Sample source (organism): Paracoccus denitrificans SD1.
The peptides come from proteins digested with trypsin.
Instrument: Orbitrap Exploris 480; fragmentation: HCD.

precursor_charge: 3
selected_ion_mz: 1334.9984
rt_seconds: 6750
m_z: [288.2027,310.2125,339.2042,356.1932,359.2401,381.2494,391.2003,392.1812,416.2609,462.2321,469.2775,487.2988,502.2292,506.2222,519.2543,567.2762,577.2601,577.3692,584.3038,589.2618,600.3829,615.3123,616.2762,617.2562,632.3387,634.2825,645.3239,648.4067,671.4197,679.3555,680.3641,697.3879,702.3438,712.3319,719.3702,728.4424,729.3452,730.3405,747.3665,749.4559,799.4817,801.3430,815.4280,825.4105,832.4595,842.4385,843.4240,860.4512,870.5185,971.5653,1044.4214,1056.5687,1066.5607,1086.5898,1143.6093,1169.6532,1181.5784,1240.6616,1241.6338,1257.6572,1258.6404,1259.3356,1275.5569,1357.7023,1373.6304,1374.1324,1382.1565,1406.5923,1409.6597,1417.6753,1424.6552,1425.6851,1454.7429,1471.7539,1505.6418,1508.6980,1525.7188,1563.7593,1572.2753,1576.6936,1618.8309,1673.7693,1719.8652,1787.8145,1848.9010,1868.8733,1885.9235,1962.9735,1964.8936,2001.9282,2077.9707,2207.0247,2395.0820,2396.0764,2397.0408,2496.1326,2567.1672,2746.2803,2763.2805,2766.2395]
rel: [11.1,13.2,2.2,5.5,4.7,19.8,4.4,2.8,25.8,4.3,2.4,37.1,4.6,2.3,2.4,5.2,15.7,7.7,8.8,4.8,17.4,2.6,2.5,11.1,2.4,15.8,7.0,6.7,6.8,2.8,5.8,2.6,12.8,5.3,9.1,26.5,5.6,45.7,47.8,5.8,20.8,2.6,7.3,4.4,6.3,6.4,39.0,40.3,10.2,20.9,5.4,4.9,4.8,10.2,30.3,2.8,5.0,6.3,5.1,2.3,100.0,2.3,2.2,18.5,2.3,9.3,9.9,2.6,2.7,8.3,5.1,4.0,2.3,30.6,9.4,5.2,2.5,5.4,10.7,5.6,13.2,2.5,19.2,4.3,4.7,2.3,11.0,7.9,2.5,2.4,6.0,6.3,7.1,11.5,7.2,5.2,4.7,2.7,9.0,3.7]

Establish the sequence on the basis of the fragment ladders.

In neutral form, the 3+ precursor at m/z 1334.9984 has a mass of 4001.973 Da.

y series, C-terminal end first, starting from the mass of water plus a proton (19.018):
y2 288.2027: +269.1849 = a gap consistent with L/I + R
y3 359.2401: +71.0374 = A
y4 416.2609: +57.0208 = G
y5 487.2988: +71.0379 = A
y6 600.3829: +113.0841 = L/I
y7 671.4197: +71.0368 = A
y8 728.4424: +57.0227 = G
y9 799.4817: +71.0393 = A
y10 870.5185: +71.0368 = A
y11 971.5653: +101.0468 = T
y12 1086.5898: +115.0245 = D
y13 1143.6093: +57.0195 = G
y14 1258.6404: +115.0311 = tentatively D
y15 1357.7023: +99.0619 = V
y16 1471.7539: +114.0516 = N
y17 1618.8309: +147.0770 = F
y18 1719.8652: +101.0343 = T
y19 1848.9010: +129.0358 = E
y21 2077.9707: +229.0697 = a gap consistent with D + N
y22 2207.0247: +129.0540 = E
y24 2395.0820: +188.0573 = a gap consistent with G + M
y25 2496.1326: +101.0506 = T
y26 2567.1672: +71.0346 = A
y28 2763.2805: +196.1133 = a gap consistent with P + V
Remainder from the last y ion to MH+: 1239.70 = an unresolved gap

Reading from the N-terminal end, the b series starts at a proton (1.007):
b ion 392.1812: +391.1739 = an unresolved gap
b ion 506.2222: +114.0410 = N
b ion 577.2601: +71.0379 = A
b ion 634.2825: +57.0224 = G
b ion 747.3665: +113.0840 = L/I
b ion 860.4512: +113.0847 = L/I
b ion 1056.5687: +196.1175 = a gap consistent with P + V
b ion 1169.6532: +113.0845 = L/I

Given the precursor mass, the b ion at 1169.6532 and the y ion at 2763.2805 break bonds that are 71.05 apart: A

Putting the steps together: [391.1739]NAGLL[196.1175]LA[196.1133]AT[188.0573]E[229.0697]ETFNV[115.0311]GDTAAGALAGA[269.1849]. This is not a full sequence. L is written for L/I.

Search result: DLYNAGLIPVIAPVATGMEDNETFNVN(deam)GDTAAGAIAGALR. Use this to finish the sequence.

391.1739: DLY, 391.174 by calculation
196.1175: PV, 196.121 by calculation
196.1133: PV, 196.121 by calculation
188.0573: GM, 188.062 by calculation
229.0697: DN, 229.070 by calculation
115.0311: N(deam), 115.027 by calculation
269.1849: LR, 269.185 by calculation
The peptide's calculated mass is 4001.968 Da.

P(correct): 99%
Annotated peaks:
mz,ion
288.2027,y2
310.2125,int IPV
339.2042,int APVA
356.1932,int NAGL
359.2401,y3
381.2494,int GLIP
391.2003,int LYN
392.1812,b3
416.2609,y4
462.2321,int LYNA
487.2988,y5
506.2222,b4
577.2601,b5
577.3692,int PVIAPV
600.3829,y6
616.2762,b6-H2O
617.2562,b6-NH3
634.2825,b6
671.4197,y7
679.3555,y15++
719.3702,a7
728.4424,y8
730.3405,b7-NH3
747.3665,b7
799.4817,y9
832.4595,a8
842.4385,b8-H2O
843.4240,b8-NH3
860.4512,b8
870.5185,y10
971.5653,y11
1056.5687,b10
1086.5898,y12
1143.6093,y13
1169.6532,b11
1258.6404,y14
1357.7023,y15
1373.6304,y28-NH3++
1382.1565,y28++
1417.6753,y29++
1471.7539,y16
1563.7593,y32-NH3++
1572.2753,y32++
1618.8309,y17
1719.8652,y18
1848.9010,y19
1962.9735,y20
2077.9707,y21
2207.0247,y22
2395.0820,y24
2396.0764,y24 M+1
2496.1326,y25
2567.1672,y26
2746.2803,y28-NH3
2763.2805,y28